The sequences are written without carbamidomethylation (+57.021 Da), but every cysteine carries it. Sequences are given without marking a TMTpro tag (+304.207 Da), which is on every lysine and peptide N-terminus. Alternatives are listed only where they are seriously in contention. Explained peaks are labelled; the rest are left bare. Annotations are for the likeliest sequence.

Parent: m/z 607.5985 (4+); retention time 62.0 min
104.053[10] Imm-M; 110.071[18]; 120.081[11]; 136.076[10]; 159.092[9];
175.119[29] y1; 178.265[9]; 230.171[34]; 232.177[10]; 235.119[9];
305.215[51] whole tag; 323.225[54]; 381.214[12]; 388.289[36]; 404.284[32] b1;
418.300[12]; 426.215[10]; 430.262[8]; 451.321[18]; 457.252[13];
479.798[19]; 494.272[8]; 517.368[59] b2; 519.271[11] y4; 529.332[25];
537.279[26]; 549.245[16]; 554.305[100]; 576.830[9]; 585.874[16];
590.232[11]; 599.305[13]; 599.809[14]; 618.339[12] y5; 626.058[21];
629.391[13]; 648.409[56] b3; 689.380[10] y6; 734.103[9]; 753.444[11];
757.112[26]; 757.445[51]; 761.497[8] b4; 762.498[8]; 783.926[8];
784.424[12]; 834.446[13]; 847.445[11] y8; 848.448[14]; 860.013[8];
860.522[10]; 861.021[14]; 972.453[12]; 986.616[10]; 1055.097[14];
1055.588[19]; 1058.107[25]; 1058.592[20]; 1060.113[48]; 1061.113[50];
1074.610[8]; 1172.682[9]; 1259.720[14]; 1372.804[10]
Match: VIMITGDNKGTAVAICR - confident, 99%
PTMs: only the fixed ones
Monoisotopic mass: 2426.3635 Da
Mass error: +0.6 ppm
Explained intensity: 23%
Cleavages seen: 9 of 16
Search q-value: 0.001
Protein's organism: Mus musculus
Order not fixed by the main ion series: T5-K9, G10-T11, A14-C16

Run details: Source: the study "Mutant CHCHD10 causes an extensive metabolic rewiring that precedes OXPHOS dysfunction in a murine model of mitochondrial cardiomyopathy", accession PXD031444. Biological source: Mus musculus. Sample conditions: material: heart. Digestion protease: trypsin. Recorded with HCD fragmentation (instrument: Orbitrap Fusion Lumos).